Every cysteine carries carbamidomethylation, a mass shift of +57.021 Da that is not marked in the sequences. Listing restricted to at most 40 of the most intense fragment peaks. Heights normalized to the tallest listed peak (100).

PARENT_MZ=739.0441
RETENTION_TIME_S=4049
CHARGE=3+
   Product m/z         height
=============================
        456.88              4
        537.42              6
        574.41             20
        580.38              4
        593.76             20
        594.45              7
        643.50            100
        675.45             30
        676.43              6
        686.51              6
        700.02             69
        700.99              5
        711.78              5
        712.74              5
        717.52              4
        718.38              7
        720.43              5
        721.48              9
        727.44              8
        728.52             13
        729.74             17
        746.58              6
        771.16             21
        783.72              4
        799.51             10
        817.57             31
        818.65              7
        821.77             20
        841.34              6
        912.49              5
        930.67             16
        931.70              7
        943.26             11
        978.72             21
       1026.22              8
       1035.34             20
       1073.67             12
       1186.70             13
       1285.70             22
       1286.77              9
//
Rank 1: PEDIDM(ox)LQDLVLAATNEALK (prob. 0.90)
PTMs: oxidation on M6; Chemical formula: C95H159N23O35S; Monoisotopic mass: 2214.1090 Da; Precursor error: +0.7 ppm; Protein: Nucleoid-associated protein YaaK (yaaK, P24281); Protein positions: 65-84; Neutral mass: 2214.110 Da; Termini: one end was not made by the enzyme; Order not shown by the fragments: P1-M6, L7-D9, N16-E17
Peaks accounted for:
574.41: y5
593.76: b10^2
643.50: b11^2
675.45: y6
676.43: y6 iso1
700.02: b12^2
717.52: b6
728.52: y7-H2O
746.58: y7
771.16: b14^2
799.51: y8-H2O
817.57: y8
818.65: y8 iso1
821.77: b15^2
930.67: y9
931.70: y9 iso1
943.26: b17^2
978.72: b18^2
1026.22: b19-H2O^2
1035.34: b19^2
1073.67: b9
1186.70: b10
1285.70: b11
1286.77: b11 iso1

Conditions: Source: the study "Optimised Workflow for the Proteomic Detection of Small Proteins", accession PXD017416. The sample was taken from Bacillus subtilis subsp. subtilis str. 168. Enzyme: trypsin. Fragmented by CID. Low-resolution MS/MS; allow 0.5 m/z on fragment masses.